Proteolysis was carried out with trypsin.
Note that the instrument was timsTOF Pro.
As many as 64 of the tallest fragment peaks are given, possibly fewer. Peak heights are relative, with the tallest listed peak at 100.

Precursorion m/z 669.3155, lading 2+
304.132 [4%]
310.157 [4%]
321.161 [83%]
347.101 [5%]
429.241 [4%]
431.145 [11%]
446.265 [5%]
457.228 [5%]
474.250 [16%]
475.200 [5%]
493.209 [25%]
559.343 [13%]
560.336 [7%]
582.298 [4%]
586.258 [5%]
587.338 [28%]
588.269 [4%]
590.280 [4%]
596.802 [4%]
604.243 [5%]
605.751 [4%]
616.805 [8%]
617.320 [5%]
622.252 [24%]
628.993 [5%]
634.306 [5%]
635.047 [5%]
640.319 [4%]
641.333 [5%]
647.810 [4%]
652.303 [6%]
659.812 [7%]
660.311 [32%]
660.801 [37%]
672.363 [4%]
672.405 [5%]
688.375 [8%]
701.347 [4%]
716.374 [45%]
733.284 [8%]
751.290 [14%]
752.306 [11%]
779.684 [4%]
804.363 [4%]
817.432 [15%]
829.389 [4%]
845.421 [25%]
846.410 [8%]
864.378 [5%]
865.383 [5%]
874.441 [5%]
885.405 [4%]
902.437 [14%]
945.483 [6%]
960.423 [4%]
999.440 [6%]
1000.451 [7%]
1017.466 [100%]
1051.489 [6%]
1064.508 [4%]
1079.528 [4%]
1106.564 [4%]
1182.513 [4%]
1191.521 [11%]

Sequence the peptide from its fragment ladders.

The precursor sits at m/z 669.3155 with charge 2+, so the neutral mass is 1336.616 Da.

The y-ion series, read from the C-terminus, with a start of 19.018 (water plus a proton):
y2 321.161: +302.143 = a gap that may be C(+71.04) + K (this step gives no order)
y4 493.209: +172.048 = a gap that may be D + G (this step gives no order)
y5 622.252: +129.043 = E
y6 751.290: +129.038 = E
y7 864.378: +113.088 = L/I
Final y -> MH+: 473.25 = an unresolved gap

Start at 1.007 (a proton) and follow the b series from the N-terminus:
b? 474.250: +473.243 = an unresolved gap
b? 587.338: +113.088 = L/I
b? 716.374: +129.036 = E
b? 845.421: +129.047 = E
b? 902.437: +57.016 = G
b? 1017.466: +115.029 = D
b? 1191.521: +174.055 = C(+71.04)
Last b -> MH+ - H2O (whole peptide): 128.09 = K

These singly charged ions give only part of the sequence: <473.243>LEEGDC[+71.0371]K. L stands for leucine or isoleucine, which have the same mass.

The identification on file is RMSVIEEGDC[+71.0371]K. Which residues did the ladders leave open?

RMSV weighs 473.242, for the gap of 473.243.
Total: 1336.612 Da calculated, 1336.616 Da from the precursor.

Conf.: confident
Marked peaks: 304.132 is y2-NH3, 321.161 is y2, 347.101 is int(GDC[+71.0371]), 431.145 is int(EEGD), 457.228 is b4-NH3, 474.250 is b4, 475.200 is y4-H2O, 493.209 is y4, 559.343 is a5, 587.338 is b5, 604.243 is y5-H2O, 622.252 is y5, 660.311 is p-H2O^2+, 660.801 is p-NH3^2+, 716.374 is b6, 733.284 is y6-H2O, 751.290 is y6, 845.421 is b7, 864.378 is y7, 865.383 is y7 13C, 874.441 is a8, 885.405 is b8-NH3, 902.437 is b8, 999.440 is b9-H2O, 1000.451 is b9-NH3, 1017.466 is b9, 1191.521 is b10